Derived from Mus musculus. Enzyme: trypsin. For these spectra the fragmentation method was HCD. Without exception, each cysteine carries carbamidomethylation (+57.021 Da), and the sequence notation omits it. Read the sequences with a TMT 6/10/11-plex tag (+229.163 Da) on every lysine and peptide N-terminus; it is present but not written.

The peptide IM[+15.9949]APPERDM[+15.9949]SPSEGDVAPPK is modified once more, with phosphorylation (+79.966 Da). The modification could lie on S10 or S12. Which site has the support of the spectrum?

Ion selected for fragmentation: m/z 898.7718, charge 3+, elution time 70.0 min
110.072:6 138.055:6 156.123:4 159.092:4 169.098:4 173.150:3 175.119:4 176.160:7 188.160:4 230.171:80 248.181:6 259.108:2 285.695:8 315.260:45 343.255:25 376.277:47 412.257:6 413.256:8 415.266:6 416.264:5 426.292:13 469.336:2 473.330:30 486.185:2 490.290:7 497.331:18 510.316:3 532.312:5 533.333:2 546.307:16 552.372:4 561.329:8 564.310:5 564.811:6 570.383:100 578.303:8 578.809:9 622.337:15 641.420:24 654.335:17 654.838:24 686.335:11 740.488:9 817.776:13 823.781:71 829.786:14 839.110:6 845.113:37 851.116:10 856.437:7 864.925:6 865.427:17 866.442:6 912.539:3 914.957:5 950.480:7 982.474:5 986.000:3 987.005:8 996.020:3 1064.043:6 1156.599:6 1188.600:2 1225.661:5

The signal assigned to y9²⁺ at 564.811 and y10 at 1225.661 is compatible with S10 and not with S12. Result: site S10, IM[+15.9949]APPERDM[+15.9949]S[+79.9663]PSEGDVAPPK.

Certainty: 99%
What each peak is:
- 376.28: y1
- 473.33: y2
- 570.38: y3
- 285.70: y3²⁺
- 641.42: y4
- 740.49: y5
- 912.54: y7
- 564.81: y9²⁺
- 1225.66: y10
- 343.26: b1
- 490.29: b2
- 561.33: b3
- 578.30: b8²⁺
- 552.37: y3-H2O
- 426.29: b2-CH4SO
- 497.33: b3-CH4SO
- 686.34: b10-H3PO4²⁺
- 315.26: a1
- 533.33: a3
- 486.19: int PSEGD
- 230.17: intact tag
- 578.81: b8²⁺ isotope